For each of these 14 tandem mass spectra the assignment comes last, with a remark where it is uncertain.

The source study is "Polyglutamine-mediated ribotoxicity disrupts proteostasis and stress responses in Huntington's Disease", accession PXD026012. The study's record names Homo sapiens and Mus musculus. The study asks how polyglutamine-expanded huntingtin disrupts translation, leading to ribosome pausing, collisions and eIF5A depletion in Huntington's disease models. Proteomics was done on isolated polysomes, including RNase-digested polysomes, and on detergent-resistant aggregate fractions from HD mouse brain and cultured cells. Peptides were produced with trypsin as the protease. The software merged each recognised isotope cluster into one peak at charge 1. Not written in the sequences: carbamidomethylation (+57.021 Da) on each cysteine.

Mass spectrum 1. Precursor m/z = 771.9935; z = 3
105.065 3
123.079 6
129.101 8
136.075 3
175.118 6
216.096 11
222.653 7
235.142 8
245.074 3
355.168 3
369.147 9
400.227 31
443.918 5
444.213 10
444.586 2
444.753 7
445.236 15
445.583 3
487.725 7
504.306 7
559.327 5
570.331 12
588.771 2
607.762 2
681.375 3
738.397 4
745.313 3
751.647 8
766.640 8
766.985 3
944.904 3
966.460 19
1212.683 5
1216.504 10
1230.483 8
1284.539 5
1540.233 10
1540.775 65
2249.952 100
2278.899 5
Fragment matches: {"y1 +R": 175.118, "y3++ +RL": 222.653, "y4 +D": 559.327, "y7 +YED": 966.460, "b2 +SQ": 216.096, "imm(Y)": 136.075}
Best hit: SQESGYYDRM[+15.9949]DYEDDRLR (prob. 85%)
Precursor error: -0.7 ppm | Order not shown by the fragments: S1-Q2, E3-D11, Y12-D14, R16-L17

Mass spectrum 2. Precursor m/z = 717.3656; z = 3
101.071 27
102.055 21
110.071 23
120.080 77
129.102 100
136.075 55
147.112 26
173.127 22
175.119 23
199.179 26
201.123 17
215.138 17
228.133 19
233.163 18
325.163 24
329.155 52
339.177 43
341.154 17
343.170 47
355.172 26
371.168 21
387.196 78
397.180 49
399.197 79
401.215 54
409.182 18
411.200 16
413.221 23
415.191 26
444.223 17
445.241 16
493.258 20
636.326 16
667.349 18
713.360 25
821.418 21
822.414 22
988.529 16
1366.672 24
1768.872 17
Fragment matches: no assignments
Best hit: no confident match

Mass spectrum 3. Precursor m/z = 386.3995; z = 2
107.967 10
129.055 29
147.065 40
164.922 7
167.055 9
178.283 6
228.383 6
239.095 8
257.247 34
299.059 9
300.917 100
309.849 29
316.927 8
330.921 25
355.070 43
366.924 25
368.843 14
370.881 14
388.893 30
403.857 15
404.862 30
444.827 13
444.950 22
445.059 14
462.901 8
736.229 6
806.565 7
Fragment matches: no assignments
Best hit: unidentified

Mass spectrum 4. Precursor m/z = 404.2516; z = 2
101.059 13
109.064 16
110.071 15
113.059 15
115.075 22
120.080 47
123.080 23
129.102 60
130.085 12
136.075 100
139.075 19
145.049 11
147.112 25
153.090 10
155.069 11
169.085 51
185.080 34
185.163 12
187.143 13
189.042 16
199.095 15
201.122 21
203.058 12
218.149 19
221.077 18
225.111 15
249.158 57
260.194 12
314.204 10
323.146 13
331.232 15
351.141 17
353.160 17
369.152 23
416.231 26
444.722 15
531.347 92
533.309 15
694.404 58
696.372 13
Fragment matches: {"y1 +K": 147.112, "y2 +A": 218.149, "y3 +L": 331.232, "y5 +SL": 531.347, "y6 +Y": 694.404, "y1-H2O": 129.102, "y1-NH3": 130.085, "y2-NH3": 201.122, "y3-NH3": 314.204, "a2": 249.158, "imm(Y)": 136.075}
Best hit: LYSLLAK (prob. 95%)
Precursor error: -1.9 ppm | Species: Mus musculus | Order not shown by the fragments: S3-L4

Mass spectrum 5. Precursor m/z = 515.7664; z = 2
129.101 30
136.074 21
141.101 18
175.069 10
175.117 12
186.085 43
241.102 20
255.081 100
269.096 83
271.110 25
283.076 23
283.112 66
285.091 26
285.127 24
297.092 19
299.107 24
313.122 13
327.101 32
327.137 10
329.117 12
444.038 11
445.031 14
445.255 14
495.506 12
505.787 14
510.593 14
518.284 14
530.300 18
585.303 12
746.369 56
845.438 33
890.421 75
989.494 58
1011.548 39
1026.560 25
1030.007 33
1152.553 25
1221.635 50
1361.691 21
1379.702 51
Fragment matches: {"y1 +R": 175.117, "y5": 530.300, "y7 +SE": 746.369, "y8 +V": 845.438, "b2 +GQ": 186.085}
Best hit: GQVSEGGQLR (prob. 75%)

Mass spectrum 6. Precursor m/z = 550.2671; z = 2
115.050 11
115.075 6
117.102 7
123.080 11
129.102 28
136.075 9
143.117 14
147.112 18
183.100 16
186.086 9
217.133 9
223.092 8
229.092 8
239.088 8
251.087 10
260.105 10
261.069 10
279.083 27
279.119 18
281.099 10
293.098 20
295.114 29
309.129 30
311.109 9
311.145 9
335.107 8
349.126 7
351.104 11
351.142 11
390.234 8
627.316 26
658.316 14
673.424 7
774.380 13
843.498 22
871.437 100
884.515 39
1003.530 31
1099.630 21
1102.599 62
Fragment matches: no assignments
Best hit: no peptide assigned

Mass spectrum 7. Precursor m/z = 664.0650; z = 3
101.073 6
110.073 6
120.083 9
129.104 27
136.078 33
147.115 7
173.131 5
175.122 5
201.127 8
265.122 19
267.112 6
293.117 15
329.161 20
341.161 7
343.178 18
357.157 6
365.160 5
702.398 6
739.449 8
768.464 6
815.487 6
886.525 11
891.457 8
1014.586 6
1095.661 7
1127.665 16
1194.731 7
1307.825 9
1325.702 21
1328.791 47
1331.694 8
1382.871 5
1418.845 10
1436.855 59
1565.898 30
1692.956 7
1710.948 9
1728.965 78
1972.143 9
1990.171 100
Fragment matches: {"y1 +R": 175.122, "y15": 1565.898, "precursor": 1990.171}
Best hit: KGPAAPPPTPVKPPRLGPGR (prob. 40%)

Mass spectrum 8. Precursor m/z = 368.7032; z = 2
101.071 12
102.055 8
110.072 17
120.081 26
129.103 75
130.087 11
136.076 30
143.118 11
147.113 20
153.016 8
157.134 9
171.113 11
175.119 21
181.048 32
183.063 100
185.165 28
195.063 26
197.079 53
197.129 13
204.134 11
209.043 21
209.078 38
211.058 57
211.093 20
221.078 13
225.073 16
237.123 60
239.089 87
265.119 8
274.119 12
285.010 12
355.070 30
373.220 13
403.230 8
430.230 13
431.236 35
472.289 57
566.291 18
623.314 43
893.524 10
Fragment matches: {"y1 +K": 147.113, "y4 +ANA": 403.230, "y5 +Y": 566.291, "y6 +G": 623.314, "b2 +LG": 171.113, "y1-H2O": 129.103, "y1-NH3": 130.087, "a2": 143.118, "imm(Y)": 136.076}
Best hit: LGYANAK (prob. 80%)

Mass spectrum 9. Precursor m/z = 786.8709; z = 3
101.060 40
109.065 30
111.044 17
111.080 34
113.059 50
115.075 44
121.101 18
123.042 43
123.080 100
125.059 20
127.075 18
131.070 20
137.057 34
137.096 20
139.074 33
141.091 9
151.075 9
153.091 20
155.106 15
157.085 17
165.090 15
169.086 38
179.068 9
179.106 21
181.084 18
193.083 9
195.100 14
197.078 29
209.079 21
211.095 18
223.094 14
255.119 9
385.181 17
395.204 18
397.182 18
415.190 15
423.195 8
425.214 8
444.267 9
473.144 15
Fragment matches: no assignments
Best hit: no confident match

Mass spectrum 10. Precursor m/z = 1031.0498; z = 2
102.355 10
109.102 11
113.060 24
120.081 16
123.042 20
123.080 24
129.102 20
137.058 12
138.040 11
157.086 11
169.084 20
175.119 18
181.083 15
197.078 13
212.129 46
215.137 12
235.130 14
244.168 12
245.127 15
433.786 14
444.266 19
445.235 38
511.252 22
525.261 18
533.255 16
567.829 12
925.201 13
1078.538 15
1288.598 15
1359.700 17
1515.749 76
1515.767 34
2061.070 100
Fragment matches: no assignments
Best hit: not identified

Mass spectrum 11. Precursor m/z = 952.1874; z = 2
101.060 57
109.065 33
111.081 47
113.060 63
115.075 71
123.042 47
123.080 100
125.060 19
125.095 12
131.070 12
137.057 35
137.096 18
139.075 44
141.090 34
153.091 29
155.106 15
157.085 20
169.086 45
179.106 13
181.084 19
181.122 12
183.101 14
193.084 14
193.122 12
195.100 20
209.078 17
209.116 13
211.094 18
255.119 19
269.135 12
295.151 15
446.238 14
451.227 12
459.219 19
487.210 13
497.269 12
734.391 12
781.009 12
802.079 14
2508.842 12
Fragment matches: no assignments
Best hit: unassigned

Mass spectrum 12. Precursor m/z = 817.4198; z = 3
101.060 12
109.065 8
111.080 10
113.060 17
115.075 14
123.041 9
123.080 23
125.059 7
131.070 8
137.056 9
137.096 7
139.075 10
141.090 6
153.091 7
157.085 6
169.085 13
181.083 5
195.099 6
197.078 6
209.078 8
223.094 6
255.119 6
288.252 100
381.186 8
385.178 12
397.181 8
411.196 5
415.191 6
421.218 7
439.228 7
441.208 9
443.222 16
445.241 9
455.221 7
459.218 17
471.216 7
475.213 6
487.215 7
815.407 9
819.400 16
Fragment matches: no assignments
Best hit: no peptide assigned

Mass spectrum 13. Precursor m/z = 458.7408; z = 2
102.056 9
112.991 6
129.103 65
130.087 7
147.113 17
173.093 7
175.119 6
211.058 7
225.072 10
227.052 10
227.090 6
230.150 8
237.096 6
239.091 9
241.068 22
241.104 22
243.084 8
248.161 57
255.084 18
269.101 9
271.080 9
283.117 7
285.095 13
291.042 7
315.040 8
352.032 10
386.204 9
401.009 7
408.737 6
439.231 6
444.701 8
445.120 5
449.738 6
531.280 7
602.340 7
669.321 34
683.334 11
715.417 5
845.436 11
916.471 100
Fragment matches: {"y1 +K": 147.113, "y2 +T": 248.161, "y5 +APD": 531.280, "y8 +GEK": 845.436, "b4": 386.204, "b7 +APD": 669.321, "y1-H2O": 129.103, "y1-NH3": 130.087, "y2-H2O": 230.150, "b5-H2O": 439.231, "precursor-H2O++": 449.738, "precursor": 916.471, "imm(E)": 102.056}
Best hit: AGEKAPDTK (prob. 80%)

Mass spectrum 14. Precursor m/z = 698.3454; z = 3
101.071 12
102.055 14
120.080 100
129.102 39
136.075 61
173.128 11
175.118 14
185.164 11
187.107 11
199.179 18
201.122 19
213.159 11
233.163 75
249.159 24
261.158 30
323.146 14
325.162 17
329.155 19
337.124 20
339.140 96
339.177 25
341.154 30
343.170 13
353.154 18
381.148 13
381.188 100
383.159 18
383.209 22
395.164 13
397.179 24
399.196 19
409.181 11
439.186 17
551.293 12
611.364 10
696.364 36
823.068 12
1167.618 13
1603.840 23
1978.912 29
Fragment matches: no assignments
Best hit: no confident match